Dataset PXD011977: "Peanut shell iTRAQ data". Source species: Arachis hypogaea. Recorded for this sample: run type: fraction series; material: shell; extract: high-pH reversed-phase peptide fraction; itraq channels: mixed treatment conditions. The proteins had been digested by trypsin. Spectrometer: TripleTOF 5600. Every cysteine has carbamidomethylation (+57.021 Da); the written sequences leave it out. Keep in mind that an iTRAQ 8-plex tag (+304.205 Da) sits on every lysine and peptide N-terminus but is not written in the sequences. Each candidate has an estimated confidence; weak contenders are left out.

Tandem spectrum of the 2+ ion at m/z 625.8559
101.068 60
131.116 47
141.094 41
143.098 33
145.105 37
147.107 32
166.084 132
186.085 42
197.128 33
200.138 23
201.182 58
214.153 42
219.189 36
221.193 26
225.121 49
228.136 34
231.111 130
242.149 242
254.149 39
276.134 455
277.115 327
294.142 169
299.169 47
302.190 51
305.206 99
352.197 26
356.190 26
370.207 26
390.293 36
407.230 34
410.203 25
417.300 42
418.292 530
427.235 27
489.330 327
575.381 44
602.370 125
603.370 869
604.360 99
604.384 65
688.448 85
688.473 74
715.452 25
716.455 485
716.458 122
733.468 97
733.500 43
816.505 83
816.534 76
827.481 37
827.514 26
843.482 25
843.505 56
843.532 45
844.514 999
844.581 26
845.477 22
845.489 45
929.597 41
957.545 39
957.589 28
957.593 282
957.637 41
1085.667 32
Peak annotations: 844.51 is b5, 603.37 is b3, 418.29 is b1, 276.13 is y2-H2O, 277.12 is y2-NH3, 489.33 is b2, 957.59 is b6, 242.15 is LQ internal, 294.14 is y2, 166.08 is y1, 716.46 is b4, 305.21 is whole tag, 101.07 is imm(Q), 299.17 is ANL internal, 575.38 is a3, 214.15 is LQ-CO internal, 186.09 is AN internal, 929.60 is a6, 827.48 is b5-NH3, 390.29 is a1, 228.14 is NL internal, 407.23 is y3, 1085.67 is b7, 356.19 is NLQ internal, 370.21 is QIQ internal, 200.14 is NL-CO internal
Best hit: LANLQIQF 0.99
Modified residues: only the fixed ones
Molecular formula: C51[13C]7H95N14[15N]O15
Monoisotopic mass: 1249.7337 Da
Backbone bonds with an ion: 7 of 7
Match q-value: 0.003
Protein match: Legume lectin domain-containing protein (Ahy_A09g041451, A0A445BCT0)
Protein positions: 87-94
Cleavage: one end was not made by the enzyme
Order not fixed by the main ion series: none